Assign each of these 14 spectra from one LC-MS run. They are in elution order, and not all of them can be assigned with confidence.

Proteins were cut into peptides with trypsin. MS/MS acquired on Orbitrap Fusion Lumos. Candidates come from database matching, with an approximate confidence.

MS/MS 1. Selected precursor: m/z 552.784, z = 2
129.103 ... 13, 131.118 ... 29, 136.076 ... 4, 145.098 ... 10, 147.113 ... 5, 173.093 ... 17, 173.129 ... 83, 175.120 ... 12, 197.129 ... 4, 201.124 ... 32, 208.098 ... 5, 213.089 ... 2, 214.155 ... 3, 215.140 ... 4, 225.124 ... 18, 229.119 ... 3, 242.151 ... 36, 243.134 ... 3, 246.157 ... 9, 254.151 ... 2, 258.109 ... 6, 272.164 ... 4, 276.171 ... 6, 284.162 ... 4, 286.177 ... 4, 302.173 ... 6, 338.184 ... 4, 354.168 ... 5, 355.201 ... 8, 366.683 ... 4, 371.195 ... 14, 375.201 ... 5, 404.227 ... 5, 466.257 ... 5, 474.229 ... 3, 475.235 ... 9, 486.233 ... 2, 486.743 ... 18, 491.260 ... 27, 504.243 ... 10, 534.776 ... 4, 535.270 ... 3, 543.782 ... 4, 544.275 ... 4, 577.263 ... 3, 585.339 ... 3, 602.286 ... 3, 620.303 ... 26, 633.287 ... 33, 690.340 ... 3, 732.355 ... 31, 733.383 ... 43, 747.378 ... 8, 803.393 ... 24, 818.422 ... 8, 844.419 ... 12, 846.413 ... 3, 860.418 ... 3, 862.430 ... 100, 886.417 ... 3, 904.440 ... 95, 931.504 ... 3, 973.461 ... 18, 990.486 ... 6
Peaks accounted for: y1+ (175.120), y2+ (246.157), y3+ (375.201), y4+ (504.243), y5+ (633.287), y6+ (732.355), y6++ (366.683), y7+ (803.393), y8+ (904.440), b2+ (201.124), b3+ (302.173), y4-H2O+ (486.233), b3-H2O+ (284.162), b4-H2O+ (355.201), a2+ (173.129), prec-H2O++ (543.782), internal TA-CO (145.098), internal TA (173.093), internal VE (229.119), internal VTA-H2O (254.151), internal VTA (272.164)
Leading candidate: TVTAVEEEAR, high

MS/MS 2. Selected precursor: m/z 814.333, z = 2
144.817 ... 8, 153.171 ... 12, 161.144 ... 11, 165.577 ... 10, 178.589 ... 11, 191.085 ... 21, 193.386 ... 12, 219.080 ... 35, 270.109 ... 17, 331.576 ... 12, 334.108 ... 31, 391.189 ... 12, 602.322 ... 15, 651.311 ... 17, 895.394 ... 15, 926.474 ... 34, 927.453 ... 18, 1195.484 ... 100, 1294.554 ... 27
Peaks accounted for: y5+ (651.311), y10+ (1195.484), y11+ (1294.554), b2+ (219.080), b3+ (334.108), b3-CH4SO+ (270.109), a2+ (191.085)
Leading candidate: M[Oxidation]ADVGQDEDFEEAR, fairly high

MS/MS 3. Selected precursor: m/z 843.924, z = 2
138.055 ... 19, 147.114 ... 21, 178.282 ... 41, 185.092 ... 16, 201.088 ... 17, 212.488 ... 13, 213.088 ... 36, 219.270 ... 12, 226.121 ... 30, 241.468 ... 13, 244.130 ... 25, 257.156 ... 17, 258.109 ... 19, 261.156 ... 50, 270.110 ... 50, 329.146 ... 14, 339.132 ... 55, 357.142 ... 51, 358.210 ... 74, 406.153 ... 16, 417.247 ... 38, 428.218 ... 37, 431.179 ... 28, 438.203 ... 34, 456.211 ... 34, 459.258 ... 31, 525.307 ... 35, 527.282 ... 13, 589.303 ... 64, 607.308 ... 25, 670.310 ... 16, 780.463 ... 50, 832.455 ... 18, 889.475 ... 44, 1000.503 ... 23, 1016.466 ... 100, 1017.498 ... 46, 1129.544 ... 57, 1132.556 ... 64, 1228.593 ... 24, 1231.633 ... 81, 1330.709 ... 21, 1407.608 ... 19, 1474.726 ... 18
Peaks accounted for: y1+ (147.114), y2+ (261.156), y4+ (417.247), y8+ (832.455), y9+ (889.475), y11+ (1132.556), y12+ (1231.633), y13+ (1330.709), b2+ (213.088), b3+ (270.110), b4+ (357.142), b5+ (456.211), b7+ (670.310), y2-NH3+ (244.130), y10-NH3+ (1000.503), y12-H2O++ (607.308), b4-H2O+ (339.132), b5-H2O+ (438.203), a2+ (185.092), a4+ (329.146), a5+ (428.218)
Leading candidate: PDGSVVDQGSTNLGVNK, high

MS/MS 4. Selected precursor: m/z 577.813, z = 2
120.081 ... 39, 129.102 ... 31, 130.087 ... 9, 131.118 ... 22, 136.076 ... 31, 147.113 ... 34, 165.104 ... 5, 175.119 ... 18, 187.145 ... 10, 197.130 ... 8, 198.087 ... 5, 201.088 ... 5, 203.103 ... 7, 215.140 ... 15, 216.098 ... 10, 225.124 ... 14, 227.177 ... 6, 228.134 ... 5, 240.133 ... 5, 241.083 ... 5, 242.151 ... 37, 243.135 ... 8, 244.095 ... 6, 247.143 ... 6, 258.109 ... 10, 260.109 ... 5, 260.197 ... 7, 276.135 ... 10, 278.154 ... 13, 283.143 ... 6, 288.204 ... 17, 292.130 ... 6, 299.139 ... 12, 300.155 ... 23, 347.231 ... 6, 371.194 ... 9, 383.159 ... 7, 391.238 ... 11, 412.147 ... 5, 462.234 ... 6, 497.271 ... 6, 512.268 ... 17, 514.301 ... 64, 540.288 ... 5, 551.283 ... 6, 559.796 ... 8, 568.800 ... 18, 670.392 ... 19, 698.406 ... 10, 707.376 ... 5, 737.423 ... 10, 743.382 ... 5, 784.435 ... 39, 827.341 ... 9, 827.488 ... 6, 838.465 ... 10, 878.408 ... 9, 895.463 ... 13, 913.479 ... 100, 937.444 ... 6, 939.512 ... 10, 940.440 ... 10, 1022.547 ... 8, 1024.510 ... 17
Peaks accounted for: y1+ (147.113), y2+ (260.197), y3+ (347.231), y6+ (737.423), y7+ (838.465), y8+ (939.512), b2+ (216.098), y1-H2O+ (129.102), y1-NH3+ (130.087), b2-H2O+ (198.087), b3-H2O+ (299.139), prec-H2O++ (568.800), immonium Y (136.076)
Leading candidate: QSTTYNLSIK, high

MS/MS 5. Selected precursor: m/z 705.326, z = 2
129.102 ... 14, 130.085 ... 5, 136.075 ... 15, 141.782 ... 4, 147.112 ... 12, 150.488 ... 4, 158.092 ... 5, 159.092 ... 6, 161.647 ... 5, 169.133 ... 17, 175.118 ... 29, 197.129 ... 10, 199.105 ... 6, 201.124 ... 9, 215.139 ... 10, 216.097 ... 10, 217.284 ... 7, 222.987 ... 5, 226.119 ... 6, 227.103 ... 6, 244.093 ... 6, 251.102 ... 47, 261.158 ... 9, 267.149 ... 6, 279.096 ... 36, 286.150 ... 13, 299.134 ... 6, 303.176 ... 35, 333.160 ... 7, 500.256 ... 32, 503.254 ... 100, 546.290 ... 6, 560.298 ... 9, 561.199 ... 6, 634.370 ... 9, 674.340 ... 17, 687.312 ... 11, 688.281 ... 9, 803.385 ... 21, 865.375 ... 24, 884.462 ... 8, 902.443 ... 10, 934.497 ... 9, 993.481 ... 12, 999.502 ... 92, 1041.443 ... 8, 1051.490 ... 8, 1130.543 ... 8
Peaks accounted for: y1+ (175.118), y4+ (546.290), y5+ (674.340), y6+ (803.385), y7+ (902.443), y8+ (999.502), y8++ (500.256), y9+ (1130.543), b2+ (279.096), y1-NH3+ (158.092), a2+ (251.102), internal PV-CO (169.133), internal PV (197.129), immonium Y (136.075)
Leading candidate: DYMPVEQEELR as its M+1 isotope, high

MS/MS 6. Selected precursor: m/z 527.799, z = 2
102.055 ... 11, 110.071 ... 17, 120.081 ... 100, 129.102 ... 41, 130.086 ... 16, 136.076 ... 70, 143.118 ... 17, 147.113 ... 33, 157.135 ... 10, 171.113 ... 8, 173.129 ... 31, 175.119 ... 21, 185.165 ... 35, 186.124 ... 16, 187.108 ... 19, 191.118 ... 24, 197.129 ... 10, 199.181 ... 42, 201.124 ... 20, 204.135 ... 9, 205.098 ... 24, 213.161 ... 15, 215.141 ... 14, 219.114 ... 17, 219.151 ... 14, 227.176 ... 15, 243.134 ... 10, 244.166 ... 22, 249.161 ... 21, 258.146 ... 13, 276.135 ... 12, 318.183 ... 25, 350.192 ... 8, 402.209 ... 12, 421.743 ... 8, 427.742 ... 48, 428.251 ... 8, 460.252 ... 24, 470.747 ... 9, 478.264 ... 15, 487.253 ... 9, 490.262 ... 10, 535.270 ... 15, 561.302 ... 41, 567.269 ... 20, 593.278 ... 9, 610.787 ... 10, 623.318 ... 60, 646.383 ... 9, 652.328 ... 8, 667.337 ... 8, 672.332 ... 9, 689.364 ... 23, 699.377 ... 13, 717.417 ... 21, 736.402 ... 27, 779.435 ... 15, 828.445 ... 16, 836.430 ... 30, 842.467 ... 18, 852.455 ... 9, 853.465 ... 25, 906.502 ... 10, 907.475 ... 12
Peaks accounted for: y1+ (147.113), y5+ (460.252), y6+ (623.318), y7+ (736.402), y9+ (906.502), b2+ (205.098), b3+ (318.183), b9+ (907.475), y1-H2O+ (129.102), y1-NH3+ (130.086), y2-NH3+ (258.146), immonium F (120.081), immonium Y (136.076)
Leading candidate: FGLIYGGAQK as its M+1 isotope, high

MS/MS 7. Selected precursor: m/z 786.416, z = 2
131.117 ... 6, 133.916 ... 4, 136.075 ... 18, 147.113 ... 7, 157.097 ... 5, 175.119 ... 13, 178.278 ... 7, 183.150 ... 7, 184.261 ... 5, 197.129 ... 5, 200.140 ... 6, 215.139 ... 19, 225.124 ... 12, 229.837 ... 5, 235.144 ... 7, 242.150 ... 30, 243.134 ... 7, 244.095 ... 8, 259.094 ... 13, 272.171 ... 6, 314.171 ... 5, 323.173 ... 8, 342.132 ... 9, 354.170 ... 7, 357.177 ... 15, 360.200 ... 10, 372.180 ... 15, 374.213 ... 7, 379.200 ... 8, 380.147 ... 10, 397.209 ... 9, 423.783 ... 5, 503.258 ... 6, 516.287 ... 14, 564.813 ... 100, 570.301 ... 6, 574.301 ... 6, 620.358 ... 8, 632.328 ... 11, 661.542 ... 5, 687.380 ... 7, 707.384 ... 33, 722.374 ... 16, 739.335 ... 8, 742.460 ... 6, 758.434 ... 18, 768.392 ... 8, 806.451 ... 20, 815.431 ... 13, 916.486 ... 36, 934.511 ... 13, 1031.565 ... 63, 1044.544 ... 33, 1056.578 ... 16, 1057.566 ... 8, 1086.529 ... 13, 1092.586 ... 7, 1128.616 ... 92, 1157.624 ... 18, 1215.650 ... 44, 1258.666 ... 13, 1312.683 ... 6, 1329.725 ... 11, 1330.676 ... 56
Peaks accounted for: y1+ (175.119), y3+ (360.200), y5+ (620.358), y6+ (707.384), y7+ (806.451), y8+ (934.511), y9+ (1031.565), y9++ (516.287), y10+ (1128.616), y10++ (564.813), y11+ (1215.650), y12+ (1330.676), b2+ (242.150), b3+ (357.177), b2-NH3+ (225.124), internal QD (244.095), internal PPQ (323.173)
Leading candidate: IQDSPPQVSFIGQR, high

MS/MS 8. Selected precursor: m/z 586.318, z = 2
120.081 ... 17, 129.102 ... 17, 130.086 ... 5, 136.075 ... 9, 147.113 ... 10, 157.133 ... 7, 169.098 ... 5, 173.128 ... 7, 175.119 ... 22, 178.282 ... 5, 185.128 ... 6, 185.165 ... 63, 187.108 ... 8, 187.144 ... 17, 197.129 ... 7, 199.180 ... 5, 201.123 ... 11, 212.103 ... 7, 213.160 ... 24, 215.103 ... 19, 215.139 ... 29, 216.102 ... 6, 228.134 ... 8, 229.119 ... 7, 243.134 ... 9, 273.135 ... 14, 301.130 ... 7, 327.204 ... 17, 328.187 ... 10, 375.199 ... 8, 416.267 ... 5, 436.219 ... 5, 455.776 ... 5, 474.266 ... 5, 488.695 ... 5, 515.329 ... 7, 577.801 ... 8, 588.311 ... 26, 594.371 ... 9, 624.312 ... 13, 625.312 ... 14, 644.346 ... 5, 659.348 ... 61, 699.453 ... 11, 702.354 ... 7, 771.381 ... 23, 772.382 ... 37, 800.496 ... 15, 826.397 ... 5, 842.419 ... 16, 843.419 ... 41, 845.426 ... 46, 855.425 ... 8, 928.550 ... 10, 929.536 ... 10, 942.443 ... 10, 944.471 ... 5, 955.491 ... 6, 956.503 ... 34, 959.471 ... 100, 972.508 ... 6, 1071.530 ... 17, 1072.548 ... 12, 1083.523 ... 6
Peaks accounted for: y1+ (175.119), y3+ (375.199), y4+ (474.266), y5+ (588.311), y6+ (659.348), y7+ (845.426), y8+ (959.471), y9+ (1072.548), b2+ (213.160), b3+ (327.204), y8-NH3+ (942.443), a2+ (185.165), prec-NH3++ (577.801), internal IN (228.134), internal NW-CO (273.135), internal NW (301.130)
Leading candidate: VINWANVAER, high

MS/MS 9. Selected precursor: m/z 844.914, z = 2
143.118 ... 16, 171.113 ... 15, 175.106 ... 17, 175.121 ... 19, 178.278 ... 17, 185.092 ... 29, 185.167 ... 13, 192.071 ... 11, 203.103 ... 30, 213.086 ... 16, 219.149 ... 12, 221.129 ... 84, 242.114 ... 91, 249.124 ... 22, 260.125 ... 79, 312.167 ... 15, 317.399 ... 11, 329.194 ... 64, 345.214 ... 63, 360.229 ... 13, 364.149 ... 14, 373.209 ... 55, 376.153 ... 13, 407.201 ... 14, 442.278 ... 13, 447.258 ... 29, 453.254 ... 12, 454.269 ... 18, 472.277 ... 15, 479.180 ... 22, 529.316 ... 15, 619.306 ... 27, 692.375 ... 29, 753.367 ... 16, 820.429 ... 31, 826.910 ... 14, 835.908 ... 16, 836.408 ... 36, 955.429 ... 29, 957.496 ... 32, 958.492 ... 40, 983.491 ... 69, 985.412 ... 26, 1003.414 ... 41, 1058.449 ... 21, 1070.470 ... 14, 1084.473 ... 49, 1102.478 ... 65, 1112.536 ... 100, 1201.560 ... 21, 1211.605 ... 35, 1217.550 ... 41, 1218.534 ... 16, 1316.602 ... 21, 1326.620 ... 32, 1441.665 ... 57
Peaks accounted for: y4+ (453.254), y10+ (955.429), y11+ (1070.470), y12+ (1217.550), y13+ (1316.602), b2+ (203.103), b3+ (260.125), b4+ (373.209), b5+ (472.277), b2-H2O+ (185.092), b3-H2O+ (242.114), b5-H2O+ (454.269), a2+ (175.106), a4+ (345.214), prec-H2O++ (835.908), prec-NH3++ (836.408), internal IVF (360.229)
Leading candidate: TTGIVFDSGDGVSHTVP, fairly high

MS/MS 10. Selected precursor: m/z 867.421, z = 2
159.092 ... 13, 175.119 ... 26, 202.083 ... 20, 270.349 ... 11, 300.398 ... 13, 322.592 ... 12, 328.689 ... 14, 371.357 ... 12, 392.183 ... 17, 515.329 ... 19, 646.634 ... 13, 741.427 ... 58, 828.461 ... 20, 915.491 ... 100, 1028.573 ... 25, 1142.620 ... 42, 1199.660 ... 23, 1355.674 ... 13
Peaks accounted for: y1+ (175.119), y5+ (515.329), y7+ (741.427), y8+ (828.461), y9+ (915.491), y10+ (1028.573), y11+ (1142.620), b2+ (202.083)
Leading candidate: SNEGGFNISSPEGALVR, fairly high

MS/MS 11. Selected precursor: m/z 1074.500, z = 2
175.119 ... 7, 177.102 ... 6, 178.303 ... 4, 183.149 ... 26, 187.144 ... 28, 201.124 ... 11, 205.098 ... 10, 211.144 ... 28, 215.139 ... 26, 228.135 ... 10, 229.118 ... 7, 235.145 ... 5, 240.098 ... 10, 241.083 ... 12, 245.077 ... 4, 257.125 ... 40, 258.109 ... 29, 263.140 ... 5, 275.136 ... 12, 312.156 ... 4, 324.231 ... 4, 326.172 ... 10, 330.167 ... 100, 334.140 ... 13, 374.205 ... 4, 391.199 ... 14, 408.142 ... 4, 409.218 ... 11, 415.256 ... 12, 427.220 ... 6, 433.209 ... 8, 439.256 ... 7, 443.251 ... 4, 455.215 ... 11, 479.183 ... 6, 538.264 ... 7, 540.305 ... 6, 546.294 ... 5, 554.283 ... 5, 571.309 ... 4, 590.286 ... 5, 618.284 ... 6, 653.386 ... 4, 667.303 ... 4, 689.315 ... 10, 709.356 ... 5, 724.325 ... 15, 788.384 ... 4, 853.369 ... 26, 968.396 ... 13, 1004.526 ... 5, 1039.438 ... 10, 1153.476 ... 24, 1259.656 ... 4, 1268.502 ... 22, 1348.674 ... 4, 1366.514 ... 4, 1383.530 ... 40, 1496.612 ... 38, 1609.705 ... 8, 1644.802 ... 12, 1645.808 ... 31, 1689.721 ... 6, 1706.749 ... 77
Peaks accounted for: y2+ (275.136), y3+ (374.205), b2+ (205.098), b3+ (334.140), b4+ (433.209), b5+ (546.294), b6+ (709.356), y2-H2O+ (257.125), y2-NH3+ (258.109), a2+ (177.102)
Leading candidate: GFEVLYM[Oxidation]TEPIDEYAVQQ, fairly high

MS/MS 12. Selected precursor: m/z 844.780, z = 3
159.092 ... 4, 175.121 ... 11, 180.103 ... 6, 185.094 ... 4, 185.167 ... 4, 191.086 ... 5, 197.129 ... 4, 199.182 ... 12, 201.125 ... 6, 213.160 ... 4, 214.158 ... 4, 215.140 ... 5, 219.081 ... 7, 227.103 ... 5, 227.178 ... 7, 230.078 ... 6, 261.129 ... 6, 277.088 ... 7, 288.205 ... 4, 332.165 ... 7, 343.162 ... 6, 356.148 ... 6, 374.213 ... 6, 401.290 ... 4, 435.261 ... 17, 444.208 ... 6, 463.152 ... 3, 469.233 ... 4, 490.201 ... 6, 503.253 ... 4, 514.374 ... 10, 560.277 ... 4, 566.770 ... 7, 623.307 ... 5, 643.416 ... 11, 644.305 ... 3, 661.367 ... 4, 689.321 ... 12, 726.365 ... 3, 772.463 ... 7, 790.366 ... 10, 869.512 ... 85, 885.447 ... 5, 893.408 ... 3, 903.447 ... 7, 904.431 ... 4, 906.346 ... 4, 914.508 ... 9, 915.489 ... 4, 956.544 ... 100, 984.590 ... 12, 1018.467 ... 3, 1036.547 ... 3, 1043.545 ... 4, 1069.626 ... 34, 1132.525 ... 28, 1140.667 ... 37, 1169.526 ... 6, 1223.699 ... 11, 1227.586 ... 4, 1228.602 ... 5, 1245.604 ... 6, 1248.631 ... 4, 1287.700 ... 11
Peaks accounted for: no assignments
Leading candidate: not identified

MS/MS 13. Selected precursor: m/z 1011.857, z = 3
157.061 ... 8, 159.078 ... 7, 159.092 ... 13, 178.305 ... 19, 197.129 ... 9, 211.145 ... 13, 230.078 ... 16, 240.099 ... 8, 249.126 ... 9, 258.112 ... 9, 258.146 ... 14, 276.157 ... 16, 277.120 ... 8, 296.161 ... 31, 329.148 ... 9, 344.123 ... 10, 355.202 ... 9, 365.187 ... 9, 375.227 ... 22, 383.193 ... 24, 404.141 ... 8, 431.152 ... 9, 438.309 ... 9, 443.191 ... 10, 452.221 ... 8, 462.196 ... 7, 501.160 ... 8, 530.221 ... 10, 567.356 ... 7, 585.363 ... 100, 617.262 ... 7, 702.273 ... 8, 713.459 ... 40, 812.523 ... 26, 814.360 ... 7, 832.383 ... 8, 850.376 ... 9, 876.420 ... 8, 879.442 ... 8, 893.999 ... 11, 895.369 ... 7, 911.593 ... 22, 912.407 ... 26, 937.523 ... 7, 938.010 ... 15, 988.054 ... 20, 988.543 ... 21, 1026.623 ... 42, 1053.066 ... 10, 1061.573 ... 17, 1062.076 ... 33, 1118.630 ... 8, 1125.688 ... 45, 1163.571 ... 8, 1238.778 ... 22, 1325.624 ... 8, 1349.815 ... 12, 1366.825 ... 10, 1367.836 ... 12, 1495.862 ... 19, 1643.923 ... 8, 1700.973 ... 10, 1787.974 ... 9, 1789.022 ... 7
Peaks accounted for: y2+ (276.157), y3+ (375.227), y5+ (585.363), y6+ (713.459), y7+ (812.523), y8+ (911.593), y19++ (1053.066), y2-H2O+ (258.146), y5-H2O+ (567.356), b3-NH3+ (296.161), b4-NH3+ (383.193), b9-NH3+ (912.407), internal DNV (329.148), internal NDN (344.123), internal SSND (404.141), internal SNDN (431.152), internal VKPI (438.309), internal NDNV (443.191)
Leading candidate: QIASSNDNVFTAPGFDELESVVKPIVEK, fairly high

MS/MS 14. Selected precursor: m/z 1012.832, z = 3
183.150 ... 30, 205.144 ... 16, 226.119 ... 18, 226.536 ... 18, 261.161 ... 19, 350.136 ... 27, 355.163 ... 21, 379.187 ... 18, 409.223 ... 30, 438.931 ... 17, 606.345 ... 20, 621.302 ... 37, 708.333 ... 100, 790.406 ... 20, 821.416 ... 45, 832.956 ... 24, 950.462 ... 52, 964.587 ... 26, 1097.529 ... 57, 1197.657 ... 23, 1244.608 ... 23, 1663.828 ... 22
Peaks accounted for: y3+ (409.223), y5+ (621.302), y6+ (708.333), y7+ (821.416), y8+ (950.462), y9+ (1097.529), y10+ (1244.608), b3+ (350.136), b7+ (790.406)
Leading candidate: AYDILDVIYPIVDDGEFFEISPDYAR as its M+1 isotope, fairly high